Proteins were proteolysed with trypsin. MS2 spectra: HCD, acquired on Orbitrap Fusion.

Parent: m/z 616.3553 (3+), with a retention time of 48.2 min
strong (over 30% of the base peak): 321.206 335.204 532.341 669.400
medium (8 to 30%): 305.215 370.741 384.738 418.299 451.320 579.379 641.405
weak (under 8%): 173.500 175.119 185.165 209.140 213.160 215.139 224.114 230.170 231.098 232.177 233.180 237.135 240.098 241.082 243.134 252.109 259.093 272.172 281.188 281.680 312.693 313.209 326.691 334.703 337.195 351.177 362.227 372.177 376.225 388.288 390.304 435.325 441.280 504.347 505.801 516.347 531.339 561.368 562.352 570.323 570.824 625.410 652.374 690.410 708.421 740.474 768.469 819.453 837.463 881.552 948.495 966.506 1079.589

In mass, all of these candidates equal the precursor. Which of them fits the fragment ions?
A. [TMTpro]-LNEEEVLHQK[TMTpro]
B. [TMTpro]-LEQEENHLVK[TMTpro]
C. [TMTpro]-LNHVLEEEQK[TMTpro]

(C)
Matched b and y ions: 4 for A, 2 for B and 16 for C.

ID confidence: confident
Assigned peaks: 451.320 y1, 579.379 y2, 708.421 y3, 837.463 y4, 966.506 y5, 1079.589 y6, 418.299 b1, 532.341 b2, 669.400 b3, 335.204 b3++, 768.469 b4, 384.738 b4++, 881.552 b5, 441.280 b5++, 505.801 b6++, 570.323 b7++, 561.368 y2-H2O, 562.352 y2-NH3, 281.680 y2-NH3++, 690.410 y3-H2O, 819.453 y4-H2O, 948.495 y5-H2O, 652.374 b3-NH3, 326.691 b3-NH3++, 376.225 b4-NH3++, 390.304 a1, 504.347 a2, 641.405 a3, 740.474 a4, 185.165 int VL-CO, 209.140 int HV-CO, 213.160 int VL, 215.139 int LE-CO, 224.114 int NH-CO, 231.098 int EE-CO, 237.135 int HV, 241.082 int EE-H2O, 243.134 int LE, 252.109 int NH, 259.093 int EE, 351.177 int NHV, 372.177 int LEE, 305.215 whole tag